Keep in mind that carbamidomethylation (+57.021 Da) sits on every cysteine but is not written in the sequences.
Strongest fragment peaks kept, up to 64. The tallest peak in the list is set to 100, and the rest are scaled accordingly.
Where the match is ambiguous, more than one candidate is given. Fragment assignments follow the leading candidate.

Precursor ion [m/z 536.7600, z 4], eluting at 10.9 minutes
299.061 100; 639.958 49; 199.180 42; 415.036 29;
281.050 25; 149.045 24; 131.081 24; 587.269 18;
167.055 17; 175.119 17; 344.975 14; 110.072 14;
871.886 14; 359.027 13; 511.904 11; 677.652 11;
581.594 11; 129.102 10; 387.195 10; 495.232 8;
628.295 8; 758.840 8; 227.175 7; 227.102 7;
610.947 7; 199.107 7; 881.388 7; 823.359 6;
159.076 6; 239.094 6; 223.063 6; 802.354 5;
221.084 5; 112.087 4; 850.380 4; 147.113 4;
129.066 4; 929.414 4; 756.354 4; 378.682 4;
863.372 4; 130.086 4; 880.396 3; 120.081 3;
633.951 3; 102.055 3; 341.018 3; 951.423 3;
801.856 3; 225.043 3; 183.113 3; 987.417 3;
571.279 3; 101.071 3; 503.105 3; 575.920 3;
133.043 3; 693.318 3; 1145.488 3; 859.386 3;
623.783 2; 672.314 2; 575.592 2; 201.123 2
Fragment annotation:
y1: 175.119
y6(2+): 387.195
y8(2+): 495.232
y10(2+): 623.783
y12(3+): 511.904
y14(2+): 880.396
y14(3+): 587.269
y15(3+): 610.947
y16(3+): 639.958
y17(3+): 677.652
b2: 227.175
y4-NH3: 571.279
y5-NH3: 628.295
y6-NH3: 756.354
y6-NH3(2+): 378.682
y11-NH3(2+): 693.318
y12-NH3(2+): 758.840
y13-NH3(2+): 823.359
y14-NH3(2+): 871.886
a2: 199.180
immonium Q: 101.071
immonium E: 102.055
immonium R-NH3: 112.087
immonium C(cam): 133.043
Rank 1: IISAPEMRQESEQGPCRR, highly likely, 90%
PTMs: only the fixed ones
Molecular formula: C86H146N30O30S2
Precursor mass error: -7.2 ppm
Measured neutral mass: 2143.011 Da
Order not shown by the fragments: P5-E6, M7-R8, Q9-E10, S11-E12, Q13-R17

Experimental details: The sample was obtained from Homo sapiens. Experimental condition: material: cell culture supernatant; extract: secreted protein fraction; treatment: interleukin 1-beta; method: data-dependent LC-MS/MS, Q Exactive, label-free. Protease: trypsin. Dissociation method: HCD.